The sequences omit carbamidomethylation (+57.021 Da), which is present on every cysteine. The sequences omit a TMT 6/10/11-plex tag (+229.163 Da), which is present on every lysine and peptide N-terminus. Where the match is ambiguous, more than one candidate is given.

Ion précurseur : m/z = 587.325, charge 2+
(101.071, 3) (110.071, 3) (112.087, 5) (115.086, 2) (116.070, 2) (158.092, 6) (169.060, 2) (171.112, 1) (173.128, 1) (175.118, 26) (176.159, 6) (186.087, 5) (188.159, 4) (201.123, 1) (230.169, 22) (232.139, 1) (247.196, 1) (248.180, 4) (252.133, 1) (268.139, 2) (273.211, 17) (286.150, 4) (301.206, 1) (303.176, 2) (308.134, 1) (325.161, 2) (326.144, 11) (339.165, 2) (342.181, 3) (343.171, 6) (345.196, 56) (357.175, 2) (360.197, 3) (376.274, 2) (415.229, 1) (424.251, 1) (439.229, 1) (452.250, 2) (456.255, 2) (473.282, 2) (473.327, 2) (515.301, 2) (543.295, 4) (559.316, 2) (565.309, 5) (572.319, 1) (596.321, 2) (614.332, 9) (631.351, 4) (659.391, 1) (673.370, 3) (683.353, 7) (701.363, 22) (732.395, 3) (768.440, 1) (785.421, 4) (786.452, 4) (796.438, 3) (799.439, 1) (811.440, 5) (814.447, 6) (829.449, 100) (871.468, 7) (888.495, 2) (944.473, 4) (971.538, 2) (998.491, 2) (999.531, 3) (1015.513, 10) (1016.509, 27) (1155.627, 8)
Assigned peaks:
- 175.118: y1
- 303.176: y2
- 360.197: y3
- 473.282: y4
- 631.351: y6
- 732.395: y7
- 829.449: y8
- 415.229: y8^2+
- 345.196: b1
- 543.295: b3
- 614.332: b4
- 701.363: b5
- 814.447: b6
- 871.468: b7
- 999.531: b8
- 158.092: y1-17
- 286.150: y2-17
- 343.171: y3-17
- 456.255: y4-17
- 811.440: y8-18
- 596.321: b4-18
- 683.353: b5-18
- 796.438: b6-18
- 515.301: a3
- 673.370: a5
- 786.452: a6
- 971.538: a8
- 171.112: internal IG
- 173.128: internal SI-28
- 186.087: internal GQ
- 201.123: internal SI
- 357.175: internal PTAS
- 101.071: immonium Q
- 112.087: immonium R-17
- 230.169: whole tag
Peptide: DPTASIGQR
Estimated confidence: very high
Elemental formula: C46[13C]4H85N14[15N]O17
Calculated mass: 1172.6352 Da
Matched intensity: 70%
Backbone bonds with an ion: 8 of 8
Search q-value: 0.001

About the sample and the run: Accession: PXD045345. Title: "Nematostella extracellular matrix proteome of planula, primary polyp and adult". Sample source (organism): Nematostella vectensis. The sample: material: decellularized mesoglea (extracellular matrix). The peptides result from digestion with trypsin. Data were collected on Q Exactive.